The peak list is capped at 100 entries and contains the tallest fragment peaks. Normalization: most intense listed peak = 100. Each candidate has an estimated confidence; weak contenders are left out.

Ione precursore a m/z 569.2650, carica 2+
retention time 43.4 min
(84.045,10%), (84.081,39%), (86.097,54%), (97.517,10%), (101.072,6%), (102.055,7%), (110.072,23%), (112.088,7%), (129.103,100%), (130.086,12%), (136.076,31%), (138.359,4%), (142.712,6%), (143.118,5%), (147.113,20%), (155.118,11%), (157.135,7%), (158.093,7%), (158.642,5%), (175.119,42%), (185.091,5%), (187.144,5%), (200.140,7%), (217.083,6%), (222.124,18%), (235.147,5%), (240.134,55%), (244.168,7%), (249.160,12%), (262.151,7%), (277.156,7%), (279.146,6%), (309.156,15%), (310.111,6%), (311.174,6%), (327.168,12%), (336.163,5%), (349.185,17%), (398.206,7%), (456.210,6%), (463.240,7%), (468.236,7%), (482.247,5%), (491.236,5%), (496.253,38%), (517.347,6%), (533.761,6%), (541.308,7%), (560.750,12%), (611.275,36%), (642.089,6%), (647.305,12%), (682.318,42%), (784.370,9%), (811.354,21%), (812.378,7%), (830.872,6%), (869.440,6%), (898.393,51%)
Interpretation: [-17.0265]-QKSEADFSSR
Certainty: 99%
Mods: cyclisation to pyroglutamate on the N-terminus | Calculated mass: 1136.5098 Da | Share of listed intensity explained: 50% | Bond coverage: 8 of 9
Labelled peaks: 175.119 y1, 262.151 y2, 349.185 y3, 496.253 y4, 611.275 y5, 682.318 y6, 811.354 y7, 898.393 y8, 240.134 b2, 327.168 b3, 456.210 b4, 158.093 y1-NH3, 222.124 b2-H2O, 309.156 b3-H2O, 84.045 a1, 560.750 precursor-NH3 2+, 217.083 internal-SE, 84.081 immonium K-NH3, 101.072 immonium Q, 102.055 immonium E, 112.088 immonium R-NH3

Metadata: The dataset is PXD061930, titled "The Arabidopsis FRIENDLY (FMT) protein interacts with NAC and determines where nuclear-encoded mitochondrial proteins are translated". Species of origin: Arabidopsis thaliana. Recorded for this sample: material: seedlings; time: 8 days growth, 6 h biotin labelling; medium: liquid medium; extract: streptavidin-purified biotinylated proteins, on-bead trypsin digest. The sample was digested using trypsin. Spectra from Q Exactive Plus.